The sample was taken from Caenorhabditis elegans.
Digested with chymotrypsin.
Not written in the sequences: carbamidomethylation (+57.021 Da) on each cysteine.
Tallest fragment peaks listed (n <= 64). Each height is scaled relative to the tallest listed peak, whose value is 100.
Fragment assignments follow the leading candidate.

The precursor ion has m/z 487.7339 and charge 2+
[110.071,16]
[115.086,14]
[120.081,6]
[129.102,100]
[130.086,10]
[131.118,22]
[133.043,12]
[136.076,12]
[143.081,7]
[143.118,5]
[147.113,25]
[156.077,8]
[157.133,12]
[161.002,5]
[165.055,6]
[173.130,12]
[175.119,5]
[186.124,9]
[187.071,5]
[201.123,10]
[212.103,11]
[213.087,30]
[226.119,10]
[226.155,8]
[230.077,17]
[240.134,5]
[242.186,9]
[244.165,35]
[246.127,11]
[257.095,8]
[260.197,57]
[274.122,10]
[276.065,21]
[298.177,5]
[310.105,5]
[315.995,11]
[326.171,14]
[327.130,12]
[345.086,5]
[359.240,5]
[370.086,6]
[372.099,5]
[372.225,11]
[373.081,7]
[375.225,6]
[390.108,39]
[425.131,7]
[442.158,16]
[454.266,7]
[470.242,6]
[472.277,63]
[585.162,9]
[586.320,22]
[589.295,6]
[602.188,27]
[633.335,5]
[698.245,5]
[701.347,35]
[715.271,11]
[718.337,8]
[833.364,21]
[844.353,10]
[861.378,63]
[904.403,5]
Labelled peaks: 129.102 y1-H2O; 472.277 y4; 861.378 y7; 260.197 y2; 390.108 internal CDN; 701.347 y6; 147.113 y1; 586.320 y5; 442.158 internal DNPD; 326.171 internal PDI; 327.130 internal DNP; 133.043 imm. C(cam); 246.127 a2; 715.271 b6; 844.353 y7-NH3; 130.086 y1-NH3; 274.122 b2; 242.186 y2-H2O; 454.266 y4-H2O; 375.225 y3; 698.245 b6-NH3
First choice: ICDNPDIK
Chance of being right: 99%
Close rivals: nothing close
Modified residues: only the fixed ones; Monoisotopic mass: 973.4539 Da; Precursor error: -0.7 ppm; Cleavages seen: 7 of 7; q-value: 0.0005; From protein: Probable methylmalonate-semialdehyde/malonate-semialdehyde dehydrogenase [acylating], mitochondrial (alh-8, P52713); Species: Caenorhabditis elegans; Cleavage: one end was not made by the enzyme; Order not fixed by the main ion series: none